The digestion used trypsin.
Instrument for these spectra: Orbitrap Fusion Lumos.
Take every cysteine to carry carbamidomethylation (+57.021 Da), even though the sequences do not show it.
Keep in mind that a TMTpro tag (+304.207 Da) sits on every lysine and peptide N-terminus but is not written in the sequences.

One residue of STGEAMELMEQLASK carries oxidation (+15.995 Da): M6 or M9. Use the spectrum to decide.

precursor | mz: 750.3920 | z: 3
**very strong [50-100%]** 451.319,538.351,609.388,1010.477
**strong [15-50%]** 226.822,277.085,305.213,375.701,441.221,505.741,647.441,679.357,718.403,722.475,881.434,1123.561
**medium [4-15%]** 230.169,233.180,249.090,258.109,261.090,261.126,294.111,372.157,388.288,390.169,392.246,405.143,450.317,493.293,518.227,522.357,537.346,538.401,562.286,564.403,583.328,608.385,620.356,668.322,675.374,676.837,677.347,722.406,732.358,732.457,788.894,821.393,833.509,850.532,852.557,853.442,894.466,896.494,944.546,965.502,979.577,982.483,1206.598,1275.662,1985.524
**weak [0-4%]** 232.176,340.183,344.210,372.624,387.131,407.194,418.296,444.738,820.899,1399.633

Modification site M9, peptide STGEAMELM(+15.99)EQLASK. The modification must be on M9, not on M6, to fit b6 at 881.434, b7 at 1010.477 and b8 at 1123.561.

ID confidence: 99%
Fragment assignments: {"internal M(+15.99)E-CO": 249.090, "internal EQ": 258.109, "internal ME": 261.090, "internal LM(+15.99)": 261.126, "internal M(+15.99)E": 277.085, "cleaved tag": 305.213, "internal ELM(+15.99)-H2O": 372.157, "internal M(+15.99)EQ-H2O": 387.131, "internal ELM(+15.99)": 390.169, "b1": 392.246, "internal M(+15.99)EQ": 405.143, "y1": 451.319, "b2": 493.293, "internal LM(+15.99)EQ": 518.227, "y2": 538.351, "y3": 609.388, "b4": 679.357, "y4": 722.475, "y5-NH3": 833.509, "y5": 850.532, "a6": 853.442, "b6": 881.434, "y6": 979.577, "a7": 982.483, "b7": 1010.477, "b8": 1123.561, "b9-CH4SO": 1206.598, "b10": 1399.633}